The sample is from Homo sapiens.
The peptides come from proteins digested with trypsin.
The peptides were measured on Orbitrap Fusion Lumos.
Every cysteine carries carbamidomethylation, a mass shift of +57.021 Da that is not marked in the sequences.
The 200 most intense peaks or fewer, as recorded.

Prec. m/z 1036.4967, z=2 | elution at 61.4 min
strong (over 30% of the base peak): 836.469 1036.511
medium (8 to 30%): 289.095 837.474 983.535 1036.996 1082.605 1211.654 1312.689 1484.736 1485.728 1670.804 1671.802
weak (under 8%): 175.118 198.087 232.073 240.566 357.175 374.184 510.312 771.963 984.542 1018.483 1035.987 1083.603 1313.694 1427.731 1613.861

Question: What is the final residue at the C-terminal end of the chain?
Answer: The residue is arginine (R).

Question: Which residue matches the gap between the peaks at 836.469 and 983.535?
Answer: Here the gap is 147.066, a match for phenylalanine (F) with its residue mass of 147.068.

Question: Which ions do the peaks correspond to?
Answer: y1+ +R at 175.118; y4+ +HVV at 510.312; y7+ +PTQ at 836.469; y8+ +F at 983.535; y9+ +V at 1082.605; y10+ +E at 1211.654; y11+ +T at 1312.689; y12+ +D at 1427.731; y13+ +G at 1484.736; y15+ +GE at 1670.804; b2+ +AC at 232.073; b3+ +G at 289.095; int(GLGE) at 357.175; y7+ iso1 at 837.474; y8+ iso1 at 984.542; y9+ iso1 at 1083.603; y11+ iso1 at 1313.694; y13+ iso1 at 1485.728; y15+ iso1 at 1671.802

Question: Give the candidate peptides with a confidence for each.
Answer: ACGLGEGDTEVFPTQHVVR (very high, 99%)